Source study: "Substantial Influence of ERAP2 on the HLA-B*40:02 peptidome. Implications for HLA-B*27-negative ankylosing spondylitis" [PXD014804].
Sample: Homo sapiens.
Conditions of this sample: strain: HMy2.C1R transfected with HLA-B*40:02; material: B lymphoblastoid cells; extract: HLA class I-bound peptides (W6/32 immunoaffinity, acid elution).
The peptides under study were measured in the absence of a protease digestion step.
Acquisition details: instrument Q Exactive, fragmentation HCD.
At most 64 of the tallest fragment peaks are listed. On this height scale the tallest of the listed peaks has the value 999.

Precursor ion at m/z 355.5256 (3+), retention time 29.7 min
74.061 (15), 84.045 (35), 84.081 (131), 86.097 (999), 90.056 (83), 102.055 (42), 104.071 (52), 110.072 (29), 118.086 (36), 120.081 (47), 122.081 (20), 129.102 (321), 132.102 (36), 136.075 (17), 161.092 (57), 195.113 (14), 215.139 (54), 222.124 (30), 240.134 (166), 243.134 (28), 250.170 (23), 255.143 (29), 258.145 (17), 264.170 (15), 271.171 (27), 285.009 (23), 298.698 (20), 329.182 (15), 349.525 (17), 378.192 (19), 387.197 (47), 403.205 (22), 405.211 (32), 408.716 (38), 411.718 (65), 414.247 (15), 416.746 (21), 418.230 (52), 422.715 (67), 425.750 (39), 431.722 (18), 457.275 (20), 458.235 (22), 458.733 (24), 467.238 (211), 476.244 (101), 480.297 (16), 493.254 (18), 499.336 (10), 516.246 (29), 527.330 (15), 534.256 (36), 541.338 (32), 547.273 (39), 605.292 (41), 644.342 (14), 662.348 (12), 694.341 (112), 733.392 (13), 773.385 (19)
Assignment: IEKFEKEAA
Posterior probability: 99%
Modified residues: none
Molecular formula: C48H77N11O16
Precursor mass error: -0.0 ppm
Share of listed intensity explained: 65%
Measured neutral mass: 1063.555 Da
Residues the ladder does not order: K6-E7
Annotation: 84.045 -> E-H2O immonium | 84.081 -> K-NH3 immonium | 86.097 -> L/I immonium | 90.056 -> y1 | 102.055 -> E immonium | 120.081 -> F immonium | 161.092 -> y2 | 215.139 -> a2 | 240.134 -> EK-H2O internal | 243.134 -> b2 | 258.145 -> EK internal | 329.182 -> KEA internal | 349.525 -> parent-H2O^3+ | 403.205 -> y7-NH3^2+ | 405.211 -> EKF internal | 411.718 -> y7^2+ | 418.230 -> y4 | 467.238 -> y8-H2O^2+ | 476.244 -> y8^2+ | 534.256 -> EKFE internal | 547.273 -> y5 | 694.341 -> y6